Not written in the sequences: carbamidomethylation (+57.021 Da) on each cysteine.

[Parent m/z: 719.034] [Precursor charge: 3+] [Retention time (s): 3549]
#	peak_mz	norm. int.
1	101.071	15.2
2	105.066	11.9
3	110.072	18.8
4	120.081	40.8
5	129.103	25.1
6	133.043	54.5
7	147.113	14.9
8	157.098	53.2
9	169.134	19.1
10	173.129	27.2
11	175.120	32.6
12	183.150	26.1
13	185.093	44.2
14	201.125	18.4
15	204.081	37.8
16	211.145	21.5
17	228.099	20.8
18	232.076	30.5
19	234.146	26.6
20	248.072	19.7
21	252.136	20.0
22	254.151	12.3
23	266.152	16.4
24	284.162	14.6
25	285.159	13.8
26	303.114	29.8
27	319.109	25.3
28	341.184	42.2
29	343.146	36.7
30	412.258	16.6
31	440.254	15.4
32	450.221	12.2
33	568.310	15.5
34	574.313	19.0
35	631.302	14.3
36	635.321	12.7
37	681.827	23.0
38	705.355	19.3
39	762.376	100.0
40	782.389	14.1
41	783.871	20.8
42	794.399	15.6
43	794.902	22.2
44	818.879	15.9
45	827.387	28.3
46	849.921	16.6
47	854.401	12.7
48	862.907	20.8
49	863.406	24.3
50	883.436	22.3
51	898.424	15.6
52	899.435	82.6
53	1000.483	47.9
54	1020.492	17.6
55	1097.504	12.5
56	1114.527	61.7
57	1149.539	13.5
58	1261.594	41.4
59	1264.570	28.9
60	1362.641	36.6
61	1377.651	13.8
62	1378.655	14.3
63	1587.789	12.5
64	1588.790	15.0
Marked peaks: 147.113 = y1 +K; 234.146 = y2 +S; 635.321 = y6; 782.389 = y7 +F; 883.436 = y8 +T; 1020.492 = y9 +H; 1149.539 = y10 +E; 1264.570 = y11 +N[+0.9840]; 1377.651 = y12 +L; 1587.789 = y14 +PI; 794.399 = y14++; 185.093 = b2 +SP; 284.162 = b3 +V; 341.184 = b4 +G; 440.254 = b5 +V; 568.310 = b6 +Q; 129.103 = y1-H2O; 849.921 = y15-NH3++; 266.152 = b3-H2O; 157.098 = a2; 412.258 = a5; 254.151 = PVG internal; 285.159 = GVQ internal; 705.355 = PILN[+0.9840]EH internal; 101.071 = imm Q; 110.072 = imm H; 120.081 = imm F; 133.043 = imm C(cam); 794.902 = y14++ isotope; 1378.655 = y12 isotope; 1588.790 = y14 isotope
Best match: SPVGVQPILN[+0.9840]EHTFCAGLSK, near certain, 99%
Calculated monoisotopic mass: 2154.0779 Da
Explained intensity: 41%
Cleavages seen: 14 of 19
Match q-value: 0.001
Residues whose order the peaks leave open: S1-P2, P7-I8, C15-L18

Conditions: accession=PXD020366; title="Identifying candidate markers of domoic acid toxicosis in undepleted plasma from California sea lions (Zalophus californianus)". Taxon: Zalophus californianus. Plasma diluted, reduced (DTT), alkylated (chloroacetamide), LysC/trypsin digested, C18 spin-column cleanup; nanoLC C18 65 min gradient on Orbitrap Fusion Lumos, positive mode, data-dependent HCD, high-resolution MS1 and MS2, label-free MS1 quantification. The sample: material: plasma, undepleted. Protein cleavage by trypsin. Instrument for these spectra: Orbitrap Fusion Lumos.